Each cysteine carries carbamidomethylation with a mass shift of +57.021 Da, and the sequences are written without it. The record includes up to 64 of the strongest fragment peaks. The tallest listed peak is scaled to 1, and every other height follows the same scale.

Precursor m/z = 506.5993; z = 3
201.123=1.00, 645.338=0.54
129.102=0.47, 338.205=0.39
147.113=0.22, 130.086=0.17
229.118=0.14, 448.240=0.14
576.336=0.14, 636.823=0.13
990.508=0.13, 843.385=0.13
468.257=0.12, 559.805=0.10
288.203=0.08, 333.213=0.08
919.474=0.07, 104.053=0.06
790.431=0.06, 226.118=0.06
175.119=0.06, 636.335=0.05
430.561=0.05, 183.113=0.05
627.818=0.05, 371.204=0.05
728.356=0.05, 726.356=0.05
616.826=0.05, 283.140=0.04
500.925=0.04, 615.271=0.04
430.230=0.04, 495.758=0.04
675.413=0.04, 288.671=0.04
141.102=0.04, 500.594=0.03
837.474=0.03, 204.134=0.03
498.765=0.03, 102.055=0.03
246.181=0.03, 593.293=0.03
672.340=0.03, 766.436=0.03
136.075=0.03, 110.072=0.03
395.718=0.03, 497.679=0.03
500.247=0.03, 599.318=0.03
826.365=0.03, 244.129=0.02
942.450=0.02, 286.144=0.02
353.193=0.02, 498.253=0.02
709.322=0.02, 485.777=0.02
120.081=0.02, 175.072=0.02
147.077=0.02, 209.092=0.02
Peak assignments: y1 = 147.113, y2 = 246.181, y3 = 333.213, y4 = 448.240, y5 = 576.336, y5²⁺ = 288.671, y6²⁺ = 338.205, y7 = 790.431, y7²⁺ = 395.718, y8 = 919.474, y9 = 990.508, y9²⁺ = 495.758, y10²⁺ = 559.805, y11²⁺ = 616.826, y12²⁺ = 645.338, y12³⁺ = 430.561, y13³⁺ = 468.257, b2 = 229.118, b6 = 599.318, b7 = 728.356, b8 = 843.385, b9 = 942.450, b11²⁺ = 593.293, y1-H2O = 129.102, y1-NH3 = 130.086, y4-H2O = 430.230, y12-H2O²⁺ = 636.335, y12-NH3²⁺ = 636.823, a2 = 201.123, p-H2O³⁺ = 500.594, p-NH3³⁺ = 500.925, int(KD) = 244.129, int(GNKA) = 371.204, Imm-E = 102.055
Candidates:
1. DLGNKAEDVKDSVK: 0.99
PTMs: none
Formula: C63H108N18O25
Mass error: +1.8 ppm
Precursor neutral mass: 1516.776 Da
Residues whose order the peaks leave open: none

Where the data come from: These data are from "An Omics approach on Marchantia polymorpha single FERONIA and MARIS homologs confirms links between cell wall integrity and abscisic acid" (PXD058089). Organism(s): Marchantia polymorpha. Sample details: run type: fraction series; material: thallus with rhizoids; pooled conditions: Tak-1, Tak-2, Mpfer-1, Mpmri-1; extract: strong cation exchange fractionation; fraction: SCX fraction 7. Digestion: trypsin. Instrument used: Q Exactive Plus. Fragmentation used: HCD.